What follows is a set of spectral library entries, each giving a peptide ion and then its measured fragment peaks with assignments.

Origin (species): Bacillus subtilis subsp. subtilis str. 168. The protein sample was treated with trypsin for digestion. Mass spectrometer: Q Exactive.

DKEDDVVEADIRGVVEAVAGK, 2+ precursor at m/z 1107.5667
• 110.072 — 2
• 129.103 — 8 <y1-H2O+>
• 147.113 — 2 <y1+>
• 204.135 — 4 <y2+>
• 226.120 — 2 <b2-H2O+>
• 240.134 — 1
• 244.130 — 1 <b2+>
• 275.171 — 9 <y3+>
• 373.176 — 1 <b3+>
• 374.240 — 3 <y4+>
• 445.278 — 2 <y5+>
• 488.197 — 2 <b4+>
• 559.274 — 1
• 574.327 — 1 <y6+>
• 603.231 — 3 <b5+>
• 673.388 — 1 <y7+>
• 702.296 — 3 <b6+>
• 801.368 — 2 <b7+>
• 921.972 — 1
• 970.988 — 1
• 986.006 — 2 <y19++>
• 1050.055 — 5 <y20++>
• 1098.669 — 5 <y11+>
• 1099.061 — 5 <prec-NH3++>
• 1099.590 — 3
• 1116.465 — 2 <b10+>
• 1213.680 — 2 <y12+>
• 1219.643 — 1
• 1284.725 — 1 <y13+>
• 1413.775 — 4 <y14+>
• 1512.823 — 5 <y15+>
• 1611.900 — 1 <y16+>
• 1612.883 — 1
• 1640.811 — 1 <b15+>
• 1678.808 — 1
• 1769.910 — 1
• 1840.909 — 6 <b17+>
• 1939.944 — 2 <b18+>
• 2011.006 — 4 <b19+>
• 2214.128 — 100 <prec+>
Confidence: 98%

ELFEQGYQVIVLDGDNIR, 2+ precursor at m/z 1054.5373
• 101.071 — 4 <imm Q>
• 120.081 — 69 <imm F>
• 136.076 — 9 <imm Y>
• 175.119 — 18 <y1+>
• 186.088 — 3 <int. QG>
• 197.128 — 4
• 201.124 — 5
• 211.104 — 14
• 215.140 — 31 <a2+>
• 221.092 — 3 <int. GY>
• 224.040 — 5
• 225.123 — 5 <b2-H2O+>
• 228.135 — 4 <int. QV>
• 240.098 — 11 <int. EQ-H2O>
• 243.134 — 47 <b2+>
• 249.125 — 9 <int. FE-CO>
• 258.109 — 12 <int. EQ>
• 277.119 — 45 <int. FE>
• 288.204 — 4 <y2+>
• 297.119 — 4
• 344.199 — 5
• 349.151 — 7 <int. QGY>
• 372.194 — 17 <b3-H2O+>
• 387.165 — 4 <int. FEQ-H2O>
• 390.202 — 16 <b3+>
• 402.248 — 37 <y3+>
• 405.178 — 14 <int. FEQ>
• 432.188 — 4
• 448.218 — 6 <int. GYQV>
• 460.186 — 10
• 461.178 — 5
• 477.209 — 5 <int. QGYQ>
• 478.200 — 3
• 501.240 — 6 <b4-H2O+>
• 519.243 — 8 <b4+>
• 559.252 — 6
• 574.296 — 94 <y5+>
• 629.295 — 4 <b5-H2O+>
• 647.306 — 5 <b5+>
• 686.310 — 22 <b6-H2O+>
• 689.321 — 42 <y6+>
• 704.325 — 6 <b6+>
• 786.387 — 4
• 802.406 — 70 <y7+>
• 804.398 — 4
• 849.388 — 4 <b7-H2O+>
• 867.381 — 5 <b7+>
• 901.476 — 82 <y8+>
• 996.458 — 4
• 1014.559 — 100 <y9+>
• 1016.552 — 5
• 1076.506 — 11 <b9-H2O+>
• 1094.498 — 4
• 1113.625 — 57 <y10+>
• 1224.653 — 10 <y11-NH3+>
• 1241.690 — 34 <y11+>
• 1404.753 — 31 <y12+>
• 1461.767 — 89 <y13+>
• 1572.768 — 7
• 1573.807 — 3 <b14-H2O+>
• 1589.826 — 9 <y14+>
• 1590.809 — 10
• 1718.894 — 7 <y15+>
• 1719.870 — 5
Confidence: 99%